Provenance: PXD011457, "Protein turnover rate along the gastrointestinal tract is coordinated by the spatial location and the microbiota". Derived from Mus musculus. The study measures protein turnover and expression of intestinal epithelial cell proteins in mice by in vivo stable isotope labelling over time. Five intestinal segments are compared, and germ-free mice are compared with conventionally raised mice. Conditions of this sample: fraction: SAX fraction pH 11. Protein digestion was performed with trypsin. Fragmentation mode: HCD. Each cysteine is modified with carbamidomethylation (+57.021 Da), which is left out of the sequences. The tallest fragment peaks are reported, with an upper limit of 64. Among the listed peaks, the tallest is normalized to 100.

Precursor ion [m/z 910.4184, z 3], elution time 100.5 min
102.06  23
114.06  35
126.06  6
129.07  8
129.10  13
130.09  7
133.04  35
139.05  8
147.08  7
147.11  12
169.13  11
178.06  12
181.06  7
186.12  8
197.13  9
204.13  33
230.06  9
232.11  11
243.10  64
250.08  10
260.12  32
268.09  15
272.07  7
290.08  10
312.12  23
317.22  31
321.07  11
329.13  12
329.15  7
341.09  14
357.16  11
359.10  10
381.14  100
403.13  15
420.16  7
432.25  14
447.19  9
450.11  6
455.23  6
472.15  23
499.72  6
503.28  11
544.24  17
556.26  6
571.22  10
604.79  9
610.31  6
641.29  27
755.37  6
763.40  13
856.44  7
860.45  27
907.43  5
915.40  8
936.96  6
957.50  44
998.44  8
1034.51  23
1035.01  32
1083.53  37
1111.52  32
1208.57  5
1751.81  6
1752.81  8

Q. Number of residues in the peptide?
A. Residue count: 23.

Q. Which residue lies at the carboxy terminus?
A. K, lysine.

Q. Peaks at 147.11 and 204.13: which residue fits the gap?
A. Measured gap 57.02 versus residue mass 57.02: a match to glycine (G).

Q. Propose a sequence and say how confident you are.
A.
1) [Acetyl]-AECCVPVCPRPMCIPPPYADLGK: 99%

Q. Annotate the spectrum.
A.
mz,ion
147.11,y1
204.13,y2
317.22,y3
432.25,y4
503.28,y5
763.40,y7
860.45,y8
957.50,y9
856.44,y15²⁺
1034.51,y18²⁺
114.06,b1
243.10,b2
403.13,b3
129.10,y1-H2O
130.09,y1-NH3
186.12,y2-H2O
357.16,internal-CVP
447.19,internal-PYAD
450.11,internal-ECC
455.23,internal-PPPY
544.24,internal-PPYAD
610.31,internal-PVCPR
641.29,internal-PPPYAD
755.37,internal-PRPMCI
102.06,immonium E
133.04,immonium C(cam)
1035.01,y18²⁺ isotope

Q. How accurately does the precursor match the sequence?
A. Since the calculated m/z is 910.4174, the error works out to +1.1 ppm.

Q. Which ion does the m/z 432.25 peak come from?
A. m/z 432.25 = y4; the last 4 residues (DLGK), charge 1+.

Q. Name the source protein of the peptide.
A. Non-selective voltage-gated ion channel VDAC2 (Vdac2, Q60930), residues 2 to 24.

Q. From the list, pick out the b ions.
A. b1, b2 and b3.